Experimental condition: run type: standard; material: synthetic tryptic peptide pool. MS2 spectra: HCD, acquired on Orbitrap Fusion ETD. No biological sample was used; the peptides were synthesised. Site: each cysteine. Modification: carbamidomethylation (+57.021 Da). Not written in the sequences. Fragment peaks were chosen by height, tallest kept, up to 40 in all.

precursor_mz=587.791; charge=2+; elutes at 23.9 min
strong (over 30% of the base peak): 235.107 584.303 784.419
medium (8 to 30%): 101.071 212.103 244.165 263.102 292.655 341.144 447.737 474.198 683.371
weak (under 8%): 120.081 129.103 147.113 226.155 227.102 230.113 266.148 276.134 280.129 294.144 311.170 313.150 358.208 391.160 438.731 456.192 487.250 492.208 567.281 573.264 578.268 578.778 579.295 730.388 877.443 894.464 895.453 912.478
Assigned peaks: 101.071 -> immonium Q, 120.081 -> immonium F, 129.103 -> y1-H2O, 147.113 -> y1, 212.103 -> int NP, 226.155 -> y2-H2O, 227.102 -> int PE, 230.113 -> int QT, 235.107 -> a2, 244.165 -> y2, 263.102 -> b2, 276.134 -> int FQ, 292.655 -> y5++, 341.144 -> int PEN, 358.208 -> y3, 391.160 -> b3, 447.737 -> y8-H2O++, 474.198 -> b4-H2O, 487.250 -> y4, 492.208 -> b4, 567.281 -> y5-NH3, 573.264 -> b5-H2O, 584.303 -> y5, 683.371 -> y6, 784.419 -> y7, 894.464 -> y8-H2O, 895.453 -> y8-NH3, 912.478 -> y8
Likeliest peptide: DFQTVPENPK, confident, 99%
PTMs: none
Monoisotopic mass: 1173.5666 Da
Cleavages seen: 8 of 9
Specificity: one end was not made by the enzyme
Stretches of unproven order: D1-F2